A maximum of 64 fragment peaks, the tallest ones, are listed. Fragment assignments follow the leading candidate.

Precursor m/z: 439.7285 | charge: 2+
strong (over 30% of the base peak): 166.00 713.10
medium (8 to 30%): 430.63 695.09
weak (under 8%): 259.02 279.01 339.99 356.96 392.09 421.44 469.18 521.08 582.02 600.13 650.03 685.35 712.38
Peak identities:
y1 166.00
y2 279.01
y3 392.09
b5 600.13
b6 713.10
b3-H2O 339.99
b4-H2O 469.18
b5-H2O 582.02
b6-H2O 695.09
p-H2O 2+ 430.63
Proposed sequence: EVEELLF
Reliability: 0.99
PTMs: none
Formula: C41H63N7O14
Precursor mass error: -1.0 ppm
Explained intensity: 94%
Protein: Acyl-CoA synthetase (acs3, B0R5D9)
Organism: Halobacterium salinarum

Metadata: Species listed for the study: Halobacterium salinarum and Homo sapiens. Cells lysed; gas vesicles removed by flotation and ultracentrifugation (GV-depleted lysate); proteins trypsin-digested, C18 spin-column cleanup; LC-MS/MS on LTQ-Orbitrap XL, SEQUEST search. Sample details: strain: NRC-1; material: gas vesicle-depleted cell lysate; medium: complex Halobacterium medium with trace metals (CM+). Digestion enzyme: trypsin. Acquired with CID fragmentation. Fragment masses are of low resolution, good to about 0.5 m/z.